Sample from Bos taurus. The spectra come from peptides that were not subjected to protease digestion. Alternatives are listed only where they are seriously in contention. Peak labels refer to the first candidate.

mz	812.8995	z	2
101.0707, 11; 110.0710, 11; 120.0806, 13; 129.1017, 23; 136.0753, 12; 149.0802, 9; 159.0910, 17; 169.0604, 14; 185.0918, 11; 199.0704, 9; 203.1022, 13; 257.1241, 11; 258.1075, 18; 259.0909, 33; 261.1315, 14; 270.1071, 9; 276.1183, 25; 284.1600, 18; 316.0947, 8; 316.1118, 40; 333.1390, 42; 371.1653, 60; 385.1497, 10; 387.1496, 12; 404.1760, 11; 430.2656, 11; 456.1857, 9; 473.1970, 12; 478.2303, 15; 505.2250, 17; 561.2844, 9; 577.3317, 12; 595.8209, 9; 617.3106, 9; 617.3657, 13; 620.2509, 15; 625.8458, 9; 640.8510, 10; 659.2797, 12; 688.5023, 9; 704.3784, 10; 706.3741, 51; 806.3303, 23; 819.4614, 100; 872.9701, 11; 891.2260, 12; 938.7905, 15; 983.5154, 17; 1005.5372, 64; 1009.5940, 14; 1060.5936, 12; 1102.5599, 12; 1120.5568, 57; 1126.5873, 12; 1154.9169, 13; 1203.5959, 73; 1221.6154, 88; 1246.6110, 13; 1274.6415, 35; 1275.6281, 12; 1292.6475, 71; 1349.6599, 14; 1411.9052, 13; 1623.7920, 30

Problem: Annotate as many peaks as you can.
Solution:
immonium Q	101.0707
immonium F	120.0806
immonium W	159.0910
b2-H2O+	185.0918
b2+	203.1022
int(AGQ)	257.1241
y2-H2O+	258.1075
y2-NH3+	259.0909
y2+	276.1183
b3-H2O+	284.1600
y3-NH3+	316.1118
y3+	333.1390
y4-NH3+	387.1496
y4+	404.1760
b4+	430.2656
y5+	505.2250
b5+	577.3317
y6+	620.2509
b6+	706.3741
y7+	806.3303
b7+	819.4614
b8+	1005.5372
b9-H2O+	1102.5599
b9+	1120.5568
b10-H2O+	1203.5959
b10+	1221.6154
b11-H2O+	1274.6415
b11-NH3+	1275.6281
b11+	1292.6475
b12+	1349.6599

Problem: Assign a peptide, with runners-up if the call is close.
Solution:
  TTVKFEIWDTAGQE	very high, 99%

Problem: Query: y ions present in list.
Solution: y2, y3, y4, y5, y6 and y7.